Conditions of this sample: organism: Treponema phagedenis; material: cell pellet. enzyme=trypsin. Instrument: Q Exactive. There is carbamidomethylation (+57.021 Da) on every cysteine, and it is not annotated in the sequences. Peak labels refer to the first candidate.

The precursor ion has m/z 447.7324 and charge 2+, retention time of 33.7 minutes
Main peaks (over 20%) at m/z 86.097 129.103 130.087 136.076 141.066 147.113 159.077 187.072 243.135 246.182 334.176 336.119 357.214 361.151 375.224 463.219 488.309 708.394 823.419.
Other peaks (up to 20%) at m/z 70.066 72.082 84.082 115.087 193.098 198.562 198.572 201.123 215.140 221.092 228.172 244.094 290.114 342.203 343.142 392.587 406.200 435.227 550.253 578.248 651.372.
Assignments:
y2	246.18
y4	488.31
y6	708.39
a2	159.08
b2	187.07
immonium L/I	86.10
immonium Y	136.08
int(LE)	243.14
y3-H2O	357.21
y1	147.11
y7	823.42
y1-H2O	129.10
int(GYL)	334.18
int(GYLE)	463.22
int(DGY)	336.12
y3	375.22
y1-NH3	130.09
int(GY)	221.09
immonium K-NH3	84.08
int(GY-CO)	193.10
y5	651.37
immonium V	72.08
int(YLE)	406.20
b3	244.09
y2-H2O	228.17
int(LE-CO)	215.14
int(LEV)	342.20
Proposed sequence: ADGYLEVK (prob. 99%)
Mods: none
Mass error: +0.9 ppm
Matched intensity: 78%
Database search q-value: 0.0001
Protein match: Threonine--tRNA ligase (thrS, A0A0B7GZ01)
Location: 227-234
Observed mass: 893.450 Da